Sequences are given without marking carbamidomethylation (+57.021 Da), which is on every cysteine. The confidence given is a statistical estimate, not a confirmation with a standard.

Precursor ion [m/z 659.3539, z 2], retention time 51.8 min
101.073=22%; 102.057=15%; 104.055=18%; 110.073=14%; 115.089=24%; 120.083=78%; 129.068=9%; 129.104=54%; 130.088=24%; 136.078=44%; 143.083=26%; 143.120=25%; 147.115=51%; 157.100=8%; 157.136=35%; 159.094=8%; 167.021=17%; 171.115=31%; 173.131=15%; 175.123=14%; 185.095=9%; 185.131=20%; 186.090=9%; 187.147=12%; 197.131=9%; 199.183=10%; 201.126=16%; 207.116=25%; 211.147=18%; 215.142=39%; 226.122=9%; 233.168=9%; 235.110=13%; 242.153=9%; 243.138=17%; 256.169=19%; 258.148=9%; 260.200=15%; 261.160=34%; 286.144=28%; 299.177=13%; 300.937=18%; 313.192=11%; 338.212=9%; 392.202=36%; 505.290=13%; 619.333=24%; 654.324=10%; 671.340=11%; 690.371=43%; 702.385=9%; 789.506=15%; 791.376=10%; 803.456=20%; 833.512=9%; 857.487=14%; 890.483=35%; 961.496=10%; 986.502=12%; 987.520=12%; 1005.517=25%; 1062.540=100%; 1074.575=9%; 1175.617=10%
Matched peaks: 147.115 y(1), 261.160 y(2), 392.202 y(3), 505.290 y(4), 619.333 y(5), 690.371 y(6), 803.456 y(7), 890.483 y(8), 1005.517 y(9), 1062.540 y(10), 1175.617 y(11), 143.083 b(2), 256.169 b(3), 313.192 b(4), 129.104 y(1)-H2O, 130.088 y(1)-NH3, 115.089 a(2), 242.153 int AIG, 286.144 int IGD, 299.177 int LAN, 104.055 immonium M
Candidate: AAIGDSLANIMNK
Confidence: 99%
PTMs: none | Elemental formula: C55H96N16O19S | Error: +13.2 ppm | Intensity explained: 46% | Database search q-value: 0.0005 | Protein: Arginine--tRNA ligase (argS, A0A2X0RJB0) | Protein's organism: Brochothrix thermosphacta | Neutral mass: 1316.693 Da | Termini: one end was not made by the enzyme | Residues whose order the peaks leave open: none

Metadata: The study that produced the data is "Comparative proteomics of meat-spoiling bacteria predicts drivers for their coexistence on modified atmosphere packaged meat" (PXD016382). Sample details: material: bacterial cells; medium: meat simulation medium; time: exponential growth phase. Proteins were digested with trypsin. Recorded with HCD fragmentation (instrument: Q Exactive HF-X).